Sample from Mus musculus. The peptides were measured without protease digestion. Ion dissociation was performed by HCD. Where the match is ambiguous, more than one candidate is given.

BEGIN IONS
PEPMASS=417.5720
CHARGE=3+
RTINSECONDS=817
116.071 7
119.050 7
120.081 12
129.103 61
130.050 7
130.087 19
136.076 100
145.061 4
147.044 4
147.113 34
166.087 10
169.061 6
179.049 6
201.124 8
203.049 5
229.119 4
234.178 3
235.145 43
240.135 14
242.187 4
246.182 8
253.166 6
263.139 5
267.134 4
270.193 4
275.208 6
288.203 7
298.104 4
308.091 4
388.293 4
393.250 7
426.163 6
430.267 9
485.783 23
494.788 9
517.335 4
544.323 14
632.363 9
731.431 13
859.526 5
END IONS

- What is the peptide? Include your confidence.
  YVEKVDELKK, 99%

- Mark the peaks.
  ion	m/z
y1	147.11
y2	275.21
y3	388.29
y4	517.34
y5	632.36
y6	731.43
y7	859.53
y7++	430.27
y8++	494.79
y9++	544.32
b2	263.14
y1-H2O	129.10
y1-NH3	130.09
y8-H2O++	485.78
a2	235.15
internal-VE-CO	201.12
internal-VE	229.12
internal-LK	242.19
immonium Y	136.08

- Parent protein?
  Acyl-CoA-binding protein (Dbi, P31786), residues 74 to 83.

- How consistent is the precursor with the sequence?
  m/z calculated: 417.5712. Resulting error: +1.9 ppm.

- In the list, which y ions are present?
  y1, y2, y3, y4, y5, y6, y7, y8 and y9.